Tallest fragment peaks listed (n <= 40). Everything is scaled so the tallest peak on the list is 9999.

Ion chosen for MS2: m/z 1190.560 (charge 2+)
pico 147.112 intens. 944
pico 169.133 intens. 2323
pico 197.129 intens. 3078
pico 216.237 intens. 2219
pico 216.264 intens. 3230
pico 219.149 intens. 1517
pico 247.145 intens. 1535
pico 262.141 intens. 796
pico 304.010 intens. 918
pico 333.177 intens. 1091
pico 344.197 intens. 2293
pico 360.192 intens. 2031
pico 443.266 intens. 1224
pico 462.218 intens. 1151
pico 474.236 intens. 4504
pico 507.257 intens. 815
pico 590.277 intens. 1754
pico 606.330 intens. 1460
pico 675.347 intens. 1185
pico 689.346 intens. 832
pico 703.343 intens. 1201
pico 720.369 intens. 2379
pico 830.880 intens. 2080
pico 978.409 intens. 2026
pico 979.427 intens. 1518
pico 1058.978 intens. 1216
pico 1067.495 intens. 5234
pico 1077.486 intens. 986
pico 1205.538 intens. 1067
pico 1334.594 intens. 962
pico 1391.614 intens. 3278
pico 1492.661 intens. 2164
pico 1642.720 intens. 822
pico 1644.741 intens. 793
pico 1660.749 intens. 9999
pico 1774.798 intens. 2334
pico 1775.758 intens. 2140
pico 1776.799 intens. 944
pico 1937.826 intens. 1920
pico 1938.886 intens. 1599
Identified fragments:
ion	m/z
y1	147.112
internal PV-CO	169.133
internal PV	197.129
a2	219.149
b2	247.145
y2	262.141
y3	333.177
b3	344.197
internal PVY	360.192
b4	443.266
y4	462.218
internal PVYN	474.236
internal FPVY	507.257
y5	590.277
b5	606.330
y6	689.346
b6-NH3	703.343
b6	720.369
y15^2	830.880
y8	978.409
y19-NH3^2	1058.978
y19^2	1067.495
y9	1077.486
y10	1205.538
y11	1334.594
y12	1391.614
y13	1492.661
y15-H2O	1642.720
y15	1660.749
y16	1774.798
y17	1937.826
Top hit: VFPVYNPATGEQVC[Carbamidomethyl]EVQEADK
Assignment confidence: 0.99
Close rivals: none found
Modifications: carbamidomethylation on C14 | Chemical formula: C104H158N26O36S | Share of listed intensity explained: 82% | Cleavages seen: 17 of 20 | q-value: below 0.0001 | Protein: Aldehyde dehydrogenase 1 family member A2 (ALDH1A2, G3X6U1) | Organism: Bos taurus

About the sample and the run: This one is from Bos taurus. Sample details: material: hypothalamic arcuate nucleus. For digestion, trypsin was used. Mass spectrometer Q Exactive HF, fragmentation HCD.